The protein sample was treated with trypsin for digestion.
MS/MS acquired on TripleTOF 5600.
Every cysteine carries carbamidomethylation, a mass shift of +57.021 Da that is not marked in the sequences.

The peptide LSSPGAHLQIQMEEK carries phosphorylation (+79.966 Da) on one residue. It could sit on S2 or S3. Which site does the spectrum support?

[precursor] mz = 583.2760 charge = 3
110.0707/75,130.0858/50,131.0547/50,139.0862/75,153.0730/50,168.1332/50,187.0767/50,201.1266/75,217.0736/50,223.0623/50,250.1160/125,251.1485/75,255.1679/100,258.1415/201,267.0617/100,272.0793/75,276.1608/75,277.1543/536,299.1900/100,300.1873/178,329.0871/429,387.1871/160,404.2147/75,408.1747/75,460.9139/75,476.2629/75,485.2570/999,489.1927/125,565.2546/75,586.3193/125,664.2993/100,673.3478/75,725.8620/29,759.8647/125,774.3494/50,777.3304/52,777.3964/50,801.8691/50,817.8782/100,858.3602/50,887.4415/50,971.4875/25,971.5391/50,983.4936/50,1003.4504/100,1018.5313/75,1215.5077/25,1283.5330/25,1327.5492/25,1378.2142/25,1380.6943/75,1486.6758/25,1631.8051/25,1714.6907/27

b2 at 201.1266 and y13^2 at 774.3494 can be matched with the modification on S3, but not with it on S2. The modification sits at S3, so the peptide is LSS[Phospho]PGAHLQIQMEEK.

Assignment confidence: very strong, 98%
Ions assigned: y2 = 276.1608, y5 = 664.2993, y6 = 777.3964, y8 = 1018.5313, y12 = 1380.6943, y13^2 = 774.3494, y14^2 = 817.8782, b2 = 201.1266, y1-17 = 130.0858, y2-18 = 258.1415, y3-18 = 387.1871, y7-18 = 887.4415, Imm-H = 110.0707